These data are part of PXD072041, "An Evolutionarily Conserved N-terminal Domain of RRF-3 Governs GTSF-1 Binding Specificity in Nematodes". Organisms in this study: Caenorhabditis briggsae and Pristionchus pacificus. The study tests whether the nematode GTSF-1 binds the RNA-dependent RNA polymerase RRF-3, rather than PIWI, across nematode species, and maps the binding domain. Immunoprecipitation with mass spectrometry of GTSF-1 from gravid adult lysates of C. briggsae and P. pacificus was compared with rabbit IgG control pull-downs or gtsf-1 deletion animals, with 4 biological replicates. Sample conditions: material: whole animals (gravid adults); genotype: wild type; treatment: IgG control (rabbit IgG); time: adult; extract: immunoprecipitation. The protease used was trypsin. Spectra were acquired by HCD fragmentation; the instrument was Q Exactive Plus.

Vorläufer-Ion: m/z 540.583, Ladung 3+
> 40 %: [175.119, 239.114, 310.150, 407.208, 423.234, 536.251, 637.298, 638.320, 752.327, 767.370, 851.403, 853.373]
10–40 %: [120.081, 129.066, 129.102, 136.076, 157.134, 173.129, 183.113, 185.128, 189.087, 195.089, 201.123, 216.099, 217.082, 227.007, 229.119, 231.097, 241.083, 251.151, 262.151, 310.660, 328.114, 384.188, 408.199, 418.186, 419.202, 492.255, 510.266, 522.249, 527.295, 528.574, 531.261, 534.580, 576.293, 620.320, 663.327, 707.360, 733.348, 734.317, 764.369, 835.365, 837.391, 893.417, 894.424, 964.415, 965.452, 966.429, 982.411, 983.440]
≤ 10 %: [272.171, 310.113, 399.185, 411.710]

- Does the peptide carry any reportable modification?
  No modifications to list.

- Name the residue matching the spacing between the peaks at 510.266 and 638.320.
  Here the gap is 128.054, a match for glutamine (Q) with its residue mass of 128.059.

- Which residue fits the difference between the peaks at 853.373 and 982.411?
  The gap is 129.038, which matches glutamate (E), residue mass 129.043.

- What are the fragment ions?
  y1 at 175.119 | y3 at 407.208 | y4 at 536.251 | y5 at 637.298 | y6 at 752.327 | y7 at 853.373 | y8 at 982.411 | b2 at 239.114 | b3 at 310.150 | b4 at 423.234 | b5 at 510.266 | b6 at 638.320 | b7 at 767.370 | b7^2 at 384.188 | b9 at 983.440 | y6-H2O at 734.317 | y7-H2O at 835.365 | y7-H2O^2 at 418.186 | y8-H2O at 964.415 | b5-H2O at 492.255 | b6-H2O at 620.320 | b6-H2O^2 at 310.660 | precursor-H2O^3 at 534.580 | internal-AI-CO at 157.134 | internal-IS-CO at 173.129 | internal-IS-H2O at 183.113 | internal-AI at 185.128 | internal-TD-CO at 189.087 | internal-IS at 201.123 | internal-SQ at 216.099 | internal-TD at 217.082 | internal-ET at 231.097

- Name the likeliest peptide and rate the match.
  THAISQETDTETMR - very high, 99%

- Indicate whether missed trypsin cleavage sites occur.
  No site was missed.

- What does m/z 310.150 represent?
  The signal at m/z 310.150 corresponds to b3, namely the first 3 residues (THA), charge 1+.